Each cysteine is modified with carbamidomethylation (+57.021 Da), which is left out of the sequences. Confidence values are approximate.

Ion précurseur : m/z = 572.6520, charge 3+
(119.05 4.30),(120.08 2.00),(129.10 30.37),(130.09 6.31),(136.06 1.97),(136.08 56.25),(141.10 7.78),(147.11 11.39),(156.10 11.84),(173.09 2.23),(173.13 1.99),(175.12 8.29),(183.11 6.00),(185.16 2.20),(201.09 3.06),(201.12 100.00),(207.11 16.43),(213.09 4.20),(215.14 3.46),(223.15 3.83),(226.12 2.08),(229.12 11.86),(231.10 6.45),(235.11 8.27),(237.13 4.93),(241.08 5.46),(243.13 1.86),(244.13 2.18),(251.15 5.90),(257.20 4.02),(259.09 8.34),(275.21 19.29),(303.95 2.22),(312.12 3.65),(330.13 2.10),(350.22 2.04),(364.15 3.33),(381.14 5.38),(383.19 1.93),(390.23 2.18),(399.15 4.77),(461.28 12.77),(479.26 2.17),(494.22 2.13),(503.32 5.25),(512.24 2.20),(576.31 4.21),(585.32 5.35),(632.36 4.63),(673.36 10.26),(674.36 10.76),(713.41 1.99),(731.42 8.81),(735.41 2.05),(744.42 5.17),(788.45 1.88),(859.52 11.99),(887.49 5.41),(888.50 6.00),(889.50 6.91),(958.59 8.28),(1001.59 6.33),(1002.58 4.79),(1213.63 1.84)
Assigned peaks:
y1 +K: 147.11
y2 +K: 275.21
y3 +D: 390.23
y4 +L: 503.32
y5 +E: 632.36
y6 +V: 731.42
y7 +K: 859.52
y8 +V: 958.59
y13^2: 744.42
b2 +DI: 229.12
b11: 1213.63
y1-18: 129.10
y1-17: 130.09
y2-18: 257.20
y13-18^2: 735.41
a2: 201.12
internal EEA-18: 312.12
internal EEA: 330.13
Peptide call: DIEEASLVKVELDKK
ID confidence: 99%
PTMs: none
Backbone bonds with an ion: 9 of 14
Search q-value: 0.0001
Protein match: Neurofilament medium polypeptide (NEFM, A0ABI7YX24)
Residues whose order the peaks leave open: D1-I2, E3-L7

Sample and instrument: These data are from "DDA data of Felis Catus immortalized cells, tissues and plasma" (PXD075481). The sample derives from Felis catus. Sample details: material: brain tissue; health: healthy. Protease used: trypsin. The fragmentation method was HCD, and the measurements were made on Q Exactive HF.